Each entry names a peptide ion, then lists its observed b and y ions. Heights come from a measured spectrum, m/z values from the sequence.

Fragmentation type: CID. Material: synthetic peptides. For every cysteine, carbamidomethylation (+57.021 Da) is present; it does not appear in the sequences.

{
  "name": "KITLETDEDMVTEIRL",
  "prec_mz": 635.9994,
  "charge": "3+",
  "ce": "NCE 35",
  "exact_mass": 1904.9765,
  "productMz": [887.948,401.221,401.287,889.448,530.330,753.356,588.776,688.834,523.256,730.446,585.361,610.795,801.435,288.203,686.408,631.377,1176.545,1045.505,553.282,456.318,365.727,930.478,343.234,316.192,242.186,661.319,782.382,861.486,465.743,201.147,1275.614,293.184,976.513,1220.583],
  "h": [100,27,27,16,15,13,12,11,10,10,9,9,7,6,6,6,6,6,5,5,4,4,4,3,3,3,3,3,2,2,2,1,1,1],
  "ann": ["b15^2","b7^2","y3","y15^2","y4","b13^2","b10^2","b12^2","b9^2","y6","b5","y10^2","b7","y2","b6","y5","b10","b9","y9^2","b4","y6^2","b8","b3","y5^2","b2","y11^2","y13^2","y7","b8^2","y3^2","b11","b5^2","y8","y10"]
}

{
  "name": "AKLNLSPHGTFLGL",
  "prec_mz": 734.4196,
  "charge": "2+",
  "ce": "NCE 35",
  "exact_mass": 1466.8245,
  "productMz": [640.362,841.457,668.872,928.489,627.382,583.819,724.435,540.350,1155.616,744.404,861.494,1268.700,1041.573,1019.563,1166.632,510.285,698.901,607.345,313.223,427.266,634.854,918.516,550.324,302.207,449.276,1279.716,421.232],
  "h": [100,60,46,45,36,32,25,23,22,20,19,19,11,11,9,7,7,6,5,5,5,5,4,3,2,1,1],
  "ann": ["b12^2","y8","b13^2","y9","b6","b11^2","b7","b5","y11","y7","b8","y12","y10","b10","b11","b10^2","y13^2","y6","b3","b4","y12^2","b9","y5","y3","y4","b12","y8^2"]
}

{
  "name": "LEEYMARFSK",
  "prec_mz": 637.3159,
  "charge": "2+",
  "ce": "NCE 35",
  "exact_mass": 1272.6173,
  "productMz": [516.253,608.352,739.392,1031.498,902.455,580.774,243.134,1127.519,381.213,893.419,537.314,372.177,1040.487,447.213,451.731,234.145,535.240,564.263,737.317,1160.541,666.280,370.200],
  "h": [100,54,42,40,38,28,25,23,20,15,14,14,10,6,6,5,5,4,4,3,2,2],
  "ann": ["y8^2","y5","y6","y8","y7","y9^2","b2","b9","y3","b7","y4","b3","b8","b7^2","y7^2","y2","b4","b9^2","b6","y9","b5","y6^2"]
}